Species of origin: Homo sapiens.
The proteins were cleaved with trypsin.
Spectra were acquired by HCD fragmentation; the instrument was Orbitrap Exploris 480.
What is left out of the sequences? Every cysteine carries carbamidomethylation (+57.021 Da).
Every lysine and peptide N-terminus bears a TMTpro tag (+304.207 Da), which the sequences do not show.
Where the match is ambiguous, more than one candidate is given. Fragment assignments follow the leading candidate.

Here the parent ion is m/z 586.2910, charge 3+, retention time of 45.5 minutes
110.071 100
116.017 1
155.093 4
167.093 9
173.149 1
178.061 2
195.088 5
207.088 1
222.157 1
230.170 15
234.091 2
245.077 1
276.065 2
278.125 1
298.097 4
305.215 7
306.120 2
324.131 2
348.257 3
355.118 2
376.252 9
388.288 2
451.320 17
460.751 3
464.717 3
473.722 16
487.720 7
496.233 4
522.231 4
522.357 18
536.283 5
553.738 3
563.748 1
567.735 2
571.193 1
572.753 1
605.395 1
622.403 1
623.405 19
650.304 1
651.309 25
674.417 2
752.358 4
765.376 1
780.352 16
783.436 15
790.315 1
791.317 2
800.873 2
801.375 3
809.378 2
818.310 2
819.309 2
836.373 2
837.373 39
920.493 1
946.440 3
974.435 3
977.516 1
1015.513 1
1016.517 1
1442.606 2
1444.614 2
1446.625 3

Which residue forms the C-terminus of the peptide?
K = lysine.

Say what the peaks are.
451.32  y1
522.36  y2
623.41  y3
783.44  y4
920.49  y5
460.75  y5^2
977.52  y6
376.25  b1
536.28  b2
651.31  b3
780.35  b4
837.37  b5
974.44  b6
487.72  b6^2
567.74  b7^2
605.40  y3-H2O
348.26  a1
752.36  a4
809.38  a5
946.44  a6
167.09  internal GH-CO
195.09  internal GH
245.08  internal DE
276.07  internal CD
298.10  internal HC
306.12  internal EGH-H2O
324.13  internal EGH
355.12  internal GHC
110.07  imm H
305.22  intact tag

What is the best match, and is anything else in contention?
ACDEGHCTAK, probability 99%